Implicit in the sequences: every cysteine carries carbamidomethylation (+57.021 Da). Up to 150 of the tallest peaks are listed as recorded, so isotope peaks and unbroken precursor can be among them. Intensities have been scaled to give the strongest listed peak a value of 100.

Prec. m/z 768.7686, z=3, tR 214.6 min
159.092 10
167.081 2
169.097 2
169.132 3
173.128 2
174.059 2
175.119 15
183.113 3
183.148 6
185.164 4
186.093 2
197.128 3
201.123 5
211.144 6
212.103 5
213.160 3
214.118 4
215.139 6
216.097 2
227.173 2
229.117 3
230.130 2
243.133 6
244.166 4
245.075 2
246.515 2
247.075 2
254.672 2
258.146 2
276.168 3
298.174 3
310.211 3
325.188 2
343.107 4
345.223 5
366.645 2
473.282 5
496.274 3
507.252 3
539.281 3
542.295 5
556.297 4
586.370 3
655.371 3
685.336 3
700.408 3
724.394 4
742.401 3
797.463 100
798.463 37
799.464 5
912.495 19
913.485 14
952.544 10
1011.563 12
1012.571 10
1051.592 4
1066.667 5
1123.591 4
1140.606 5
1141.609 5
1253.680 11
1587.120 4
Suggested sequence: VNQSLLSPLVLEVDPNIQAVR
How sure: 0.99
Monoisotopic mass: 2303.2849 Da; Error: -0.4 ppm; Protein match: Keratin, type II cytoskeletal 8 (KRT8, P05787); Location: 68-88; Species: Homo sapiens
Ion assignments: 175.119 y1, 345.223 y3, 473.282 y4, 586.370 y5, 700.408 y6, 797.463 y7, 912.495 y8, 1011.563 y9, 1140.606 y10, 1253.680 y11, 214.118 b2, 542.295 b5, 655.371 b6, 742.401 b7, 952.544 b9, 1123.591 y10-NH3, 724.394 b7-H2O, 173.128 internal SL-CO, 183.113 internal SL-H2O, 183.148 internal PL-CO, 185.164 internal LV-CO, 201.123 internal SL, 211.144 internal PL, 212.103 internal PN, 213.160 internal LV, 215.139 internal LE-CO, 216.097 internal QS, 229.117 internal EV, 243.133 internal LE, 298.174 internal LSP, 310.211 internal PLV, 325.188 internal PNI, 798.463 y7 isotope, 799.464 y7 2nd isotope, 1012.571 y9 isotope, 1141.609 y10 isotope

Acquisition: Sample: Homo sapiens. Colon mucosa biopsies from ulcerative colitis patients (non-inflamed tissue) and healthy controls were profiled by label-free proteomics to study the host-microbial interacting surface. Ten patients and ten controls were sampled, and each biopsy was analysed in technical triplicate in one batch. Which fragmentation method? HCD.